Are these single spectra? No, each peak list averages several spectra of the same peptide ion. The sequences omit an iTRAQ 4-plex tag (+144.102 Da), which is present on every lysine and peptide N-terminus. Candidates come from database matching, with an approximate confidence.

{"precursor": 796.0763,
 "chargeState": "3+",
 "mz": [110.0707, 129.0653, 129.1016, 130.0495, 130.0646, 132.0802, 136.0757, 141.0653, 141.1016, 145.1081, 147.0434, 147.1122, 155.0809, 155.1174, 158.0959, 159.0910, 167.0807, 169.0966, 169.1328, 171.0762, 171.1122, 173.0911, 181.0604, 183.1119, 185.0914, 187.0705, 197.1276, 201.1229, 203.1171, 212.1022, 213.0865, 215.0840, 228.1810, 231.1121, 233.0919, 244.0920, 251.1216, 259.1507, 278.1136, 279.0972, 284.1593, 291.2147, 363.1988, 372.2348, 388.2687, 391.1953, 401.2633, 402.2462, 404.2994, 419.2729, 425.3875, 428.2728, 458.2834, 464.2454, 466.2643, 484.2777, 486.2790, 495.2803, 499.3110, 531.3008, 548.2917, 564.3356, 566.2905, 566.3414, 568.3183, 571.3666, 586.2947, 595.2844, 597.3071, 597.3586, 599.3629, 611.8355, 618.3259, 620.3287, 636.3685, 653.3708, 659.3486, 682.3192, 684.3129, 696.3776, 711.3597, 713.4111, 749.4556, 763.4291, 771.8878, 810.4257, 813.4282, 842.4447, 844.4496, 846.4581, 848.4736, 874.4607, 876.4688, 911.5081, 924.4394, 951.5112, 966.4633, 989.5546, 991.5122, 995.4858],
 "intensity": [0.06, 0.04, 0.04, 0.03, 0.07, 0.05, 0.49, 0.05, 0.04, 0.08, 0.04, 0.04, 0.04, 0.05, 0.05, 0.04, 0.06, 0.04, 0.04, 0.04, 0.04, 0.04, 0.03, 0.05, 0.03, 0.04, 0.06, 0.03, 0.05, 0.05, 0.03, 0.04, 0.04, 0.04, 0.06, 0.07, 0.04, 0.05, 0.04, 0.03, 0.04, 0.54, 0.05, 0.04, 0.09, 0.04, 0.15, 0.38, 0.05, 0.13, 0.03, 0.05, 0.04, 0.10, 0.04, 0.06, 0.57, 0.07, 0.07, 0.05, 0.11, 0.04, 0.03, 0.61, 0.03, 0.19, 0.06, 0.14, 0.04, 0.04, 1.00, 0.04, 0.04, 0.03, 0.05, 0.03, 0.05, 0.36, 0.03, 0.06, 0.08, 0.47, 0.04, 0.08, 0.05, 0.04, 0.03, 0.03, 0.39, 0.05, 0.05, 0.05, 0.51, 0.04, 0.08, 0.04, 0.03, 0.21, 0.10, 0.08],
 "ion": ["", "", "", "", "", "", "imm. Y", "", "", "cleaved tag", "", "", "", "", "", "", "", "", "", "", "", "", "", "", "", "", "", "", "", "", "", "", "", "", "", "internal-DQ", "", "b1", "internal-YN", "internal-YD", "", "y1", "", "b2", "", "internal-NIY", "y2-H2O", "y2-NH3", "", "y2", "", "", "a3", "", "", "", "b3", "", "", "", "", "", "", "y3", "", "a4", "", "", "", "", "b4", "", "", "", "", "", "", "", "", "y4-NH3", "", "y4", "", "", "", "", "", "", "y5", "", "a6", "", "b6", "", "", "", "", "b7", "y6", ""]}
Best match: NINIYNIYDQFMFFQK
Est. probability: 0.99
Elemental formula: C108[13C]6H164N24[15N]2O28S
Monoisotopic mass: 2385.2071 Da
Order not shown by the fragments: Y5-N6, Y8-Q10

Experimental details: Sample origin: Plasmodium falciparum. Note that fragmentation was by HCD.